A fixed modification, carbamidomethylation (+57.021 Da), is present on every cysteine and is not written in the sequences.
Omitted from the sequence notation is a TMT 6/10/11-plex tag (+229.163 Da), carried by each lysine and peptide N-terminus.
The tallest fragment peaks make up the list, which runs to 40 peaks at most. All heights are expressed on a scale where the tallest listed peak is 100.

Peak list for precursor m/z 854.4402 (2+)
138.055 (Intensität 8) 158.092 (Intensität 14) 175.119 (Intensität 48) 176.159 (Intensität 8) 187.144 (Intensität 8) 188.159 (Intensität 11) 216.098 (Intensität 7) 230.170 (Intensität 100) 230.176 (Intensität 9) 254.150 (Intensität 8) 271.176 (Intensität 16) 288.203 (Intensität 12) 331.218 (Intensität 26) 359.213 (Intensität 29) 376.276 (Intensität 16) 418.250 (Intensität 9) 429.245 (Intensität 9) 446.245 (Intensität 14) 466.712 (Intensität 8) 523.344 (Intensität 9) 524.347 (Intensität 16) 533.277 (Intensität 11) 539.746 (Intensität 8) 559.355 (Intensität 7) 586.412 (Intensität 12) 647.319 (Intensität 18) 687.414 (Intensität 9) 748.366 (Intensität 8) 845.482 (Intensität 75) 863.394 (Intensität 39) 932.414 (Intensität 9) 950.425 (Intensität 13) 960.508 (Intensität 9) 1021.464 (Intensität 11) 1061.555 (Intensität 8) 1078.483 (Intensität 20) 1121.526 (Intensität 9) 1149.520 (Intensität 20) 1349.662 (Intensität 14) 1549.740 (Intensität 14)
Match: ESSNTDSAGALGTLR (very strong, 99%)
Modified residues: only the fixed ones; Formula: C66[13C]4H119N20[15N]O28; Monoisotopic mass: 1706.8638 Da
Fragment annotation:
175.119 y1
288.203 y2
559.355 y5
687.414 y7
845.482 y9
960.508 y10
1061.555 y11
1349.662 y14
359.213 b1
446.245 b2
533.277 b3
647.319 b4
748.366 b5
863.394 b6
950.425 b7
1021.464 b8
1078.483 b9
1149.520 b10
158.092 y1-NH3
271.176 y2-NH3
429.245 y4-NH3
932.414 b7-H2O
331.218 a1
418.250 a2
1121.526 a10
216.098 internal-NT
230.170 intact tag

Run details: The sample originates from Sus scrofa domesticus. Recorded for this sample: material: lung tissue; tmt mix: control and hydrogen sulfide inhalation lung samples; fraction: fraction 4. The protease here was trypsin. Run on Orbitrap Fusion Lumos, fragmented with HCD.